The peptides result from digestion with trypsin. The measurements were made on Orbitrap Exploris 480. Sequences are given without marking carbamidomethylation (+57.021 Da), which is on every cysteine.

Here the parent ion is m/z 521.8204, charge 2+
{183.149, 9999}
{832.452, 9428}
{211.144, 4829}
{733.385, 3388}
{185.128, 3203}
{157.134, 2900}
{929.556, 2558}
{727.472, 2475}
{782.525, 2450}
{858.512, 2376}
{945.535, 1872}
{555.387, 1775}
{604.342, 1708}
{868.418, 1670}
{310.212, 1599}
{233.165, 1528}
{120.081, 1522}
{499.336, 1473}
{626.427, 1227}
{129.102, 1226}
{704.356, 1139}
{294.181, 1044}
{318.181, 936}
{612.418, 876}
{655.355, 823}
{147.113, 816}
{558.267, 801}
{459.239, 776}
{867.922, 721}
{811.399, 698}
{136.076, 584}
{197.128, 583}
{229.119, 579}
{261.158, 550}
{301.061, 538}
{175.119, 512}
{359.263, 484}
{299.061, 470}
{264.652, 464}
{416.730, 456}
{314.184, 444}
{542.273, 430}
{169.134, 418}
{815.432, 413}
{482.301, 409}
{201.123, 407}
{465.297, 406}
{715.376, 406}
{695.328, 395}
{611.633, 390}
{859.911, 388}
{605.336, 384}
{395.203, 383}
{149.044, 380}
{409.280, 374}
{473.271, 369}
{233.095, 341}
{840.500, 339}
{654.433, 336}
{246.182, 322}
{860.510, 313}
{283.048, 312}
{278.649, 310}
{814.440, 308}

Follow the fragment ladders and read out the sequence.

The 2+ precursor ion, m/z 521.8204, has neutral mass 1041.626 Da.

Start at 19.018 (water plus a proton) and follow the y series from the C-terminus:
y1 147.113: +128.095 = K
y2 246.182: +99.069 = V
y3 359.263: +113.081 = L/I
y5 555.387: +196.124 = possibly P + V (order not shown)
y6 626.427: +71.040 = A
y7 727.472: +101.045 = T
y8 858.512: +131.040 = M
y9 929.556: +71.044 = A
MH+ exceeds the last y ion by 113.08, corresponding to L/I

Reading, N- to C-terminus: LAMTA<gap 196.124>LVK (unresolved stretches are given as masses). Read L as L or I.

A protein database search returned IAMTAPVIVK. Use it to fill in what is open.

PV weighs 196.121, for the gap of 196.124.
Total: 1041.626 Da calculated, 1041.626 Da from the precursor.

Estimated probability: 0.99
Assigned peaks: 185.128 -> b2, 157.134 -> a2, 929.556 -> y9, 727.472 -> y7, 858.512 -> y8, 555.387 -> y5, 310.212 -> internal PVI, 626.427 -> y6, 129.102 -> y1-H2O, 147.113 -> y1, 359.263 -> y3, 409.280 -> internal PVIV, 840.500 -> y8-H2O, 246.182 -> y2
Another precursor seems to contribute: IFGLLPVRK [z=2] - 261.158 -> b2, 318.181 -> b3, 499.336 -> y4, 612.418 -> y5, 782.525 -> y7